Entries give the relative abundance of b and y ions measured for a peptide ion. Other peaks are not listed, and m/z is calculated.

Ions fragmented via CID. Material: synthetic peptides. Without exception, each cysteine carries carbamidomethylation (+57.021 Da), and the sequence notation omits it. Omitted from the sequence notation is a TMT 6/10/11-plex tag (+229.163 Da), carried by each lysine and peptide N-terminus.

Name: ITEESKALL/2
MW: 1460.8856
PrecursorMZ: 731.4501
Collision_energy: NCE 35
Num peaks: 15
316.223 10 y3
343.254 160 b1
444.302 60 b2
445.281 20 y6++
560.327 110 y8++
573.345 490 b3
609.361 709 b7++
665.903 999 b8++
673.481 90 y4
702.387 290 b4
760.513 180 y5
789.419 50 b5
889.556 160 y6
1018.598 100 y7
1119.646 370 y8

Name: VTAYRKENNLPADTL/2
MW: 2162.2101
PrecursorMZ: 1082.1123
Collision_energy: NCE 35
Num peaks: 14
516.266 20 y5
653.898 20 b7++
710.919 20 b8++
767.941 150 b9++
824.483 170 b10++
873.009 20 b11++
908.528 60 b12++
917.997 10 y14++
966.041 999 b13++
986.479 10 y9
1016.565 60 b14++
1306.788 30 b7
1534.874 10 b9
1647.958 40 b10

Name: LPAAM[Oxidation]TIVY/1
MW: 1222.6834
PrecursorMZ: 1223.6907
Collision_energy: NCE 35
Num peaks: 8
343.254 20 b1
511.344 70 b3
582.381 120 b4
729.417 80 b5
830.464 190 b6
881.444 250 y8
943.548 649 b7
1042.617 999 b8